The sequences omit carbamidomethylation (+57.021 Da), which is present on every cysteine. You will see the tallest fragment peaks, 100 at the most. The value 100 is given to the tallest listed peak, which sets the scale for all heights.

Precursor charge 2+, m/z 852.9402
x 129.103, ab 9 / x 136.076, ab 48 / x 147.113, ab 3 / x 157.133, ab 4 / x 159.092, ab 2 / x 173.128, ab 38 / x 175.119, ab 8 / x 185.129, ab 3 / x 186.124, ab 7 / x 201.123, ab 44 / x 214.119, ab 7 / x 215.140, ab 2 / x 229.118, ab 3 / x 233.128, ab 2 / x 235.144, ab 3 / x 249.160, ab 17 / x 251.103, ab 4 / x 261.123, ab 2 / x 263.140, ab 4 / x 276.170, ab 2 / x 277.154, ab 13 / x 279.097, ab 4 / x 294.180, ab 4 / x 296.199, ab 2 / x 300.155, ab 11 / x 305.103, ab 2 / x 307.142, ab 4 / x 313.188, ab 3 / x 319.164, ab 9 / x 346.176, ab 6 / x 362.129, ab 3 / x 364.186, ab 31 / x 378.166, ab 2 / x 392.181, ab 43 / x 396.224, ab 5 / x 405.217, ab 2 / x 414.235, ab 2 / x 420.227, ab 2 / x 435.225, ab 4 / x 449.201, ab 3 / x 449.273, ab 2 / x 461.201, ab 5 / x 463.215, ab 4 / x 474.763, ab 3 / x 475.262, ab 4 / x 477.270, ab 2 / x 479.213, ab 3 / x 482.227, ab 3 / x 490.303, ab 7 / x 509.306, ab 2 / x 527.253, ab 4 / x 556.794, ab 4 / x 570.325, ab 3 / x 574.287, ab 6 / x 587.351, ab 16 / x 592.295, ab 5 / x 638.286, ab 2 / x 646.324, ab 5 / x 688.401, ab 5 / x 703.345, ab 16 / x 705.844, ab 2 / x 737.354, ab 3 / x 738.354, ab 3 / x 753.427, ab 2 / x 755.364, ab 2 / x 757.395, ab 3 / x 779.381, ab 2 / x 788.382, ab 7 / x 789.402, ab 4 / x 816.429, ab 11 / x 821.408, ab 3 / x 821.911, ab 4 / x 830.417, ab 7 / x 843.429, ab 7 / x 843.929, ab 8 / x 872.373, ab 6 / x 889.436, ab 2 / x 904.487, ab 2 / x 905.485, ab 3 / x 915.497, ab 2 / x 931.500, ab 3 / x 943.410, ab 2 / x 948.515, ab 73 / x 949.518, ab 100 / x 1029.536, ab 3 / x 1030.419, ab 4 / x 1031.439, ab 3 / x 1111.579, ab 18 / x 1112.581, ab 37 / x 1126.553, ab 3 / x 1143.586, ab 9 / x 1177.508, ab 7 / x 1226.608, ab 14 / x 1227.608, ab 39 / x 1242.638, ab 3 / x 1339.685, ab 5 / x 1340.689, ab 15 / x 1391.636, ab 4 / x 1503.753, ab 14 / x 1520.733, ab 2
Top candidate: AIDYVNNVIGPELCK, probability 0.90
Modified residues: only the fixed ones
Elemental formula: C75H121N19O24S
Precursor error: +6.2 ppm
Bond coverage: 12 of 14
Protein match: Enolase (PSYICH_LOCUS12125, A0A9P0D6B8)
Protein positions: 75-89
Organism: Psylliodes chrysocephalus
Precursor neutral mass: 1703.866 Da
Peak assignments: [(147.113, "y1"), (307.142, "y2"), (420.227, "y3"), (646.324, "y5"), (703.345, "y6"), (816.429, "y7"), (915.497, "y8"), (1029.536, "y9"), (1143.586, "y10"), (1242.638, "y11"), (1520.733, "y13"), (185.129, "b2"), (300.155, "b3"), (463.215, "b4"), (889.436, "b8"), (129.103, "y1-H2O"), (1126.553, "y10-NH3"), (157.133, "a2"), (435.225, "a4"), (843.929, "prec-H2O++"), (136.076, "imm(Y)")]

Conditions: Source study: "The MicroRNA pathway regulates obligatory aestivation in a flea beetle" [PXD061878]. Sample species: Psylliodes chrysocephalus. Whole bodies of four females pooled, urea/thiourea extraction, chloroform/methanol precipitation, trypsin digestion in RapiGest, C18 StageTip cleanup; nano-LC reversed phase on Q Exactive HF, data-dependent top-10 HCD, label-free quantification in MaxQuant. Recorded for this sample: material: whole body, adult females (pool of 4). The digesting enzyme was trypsin. Fragmentation used: HCD.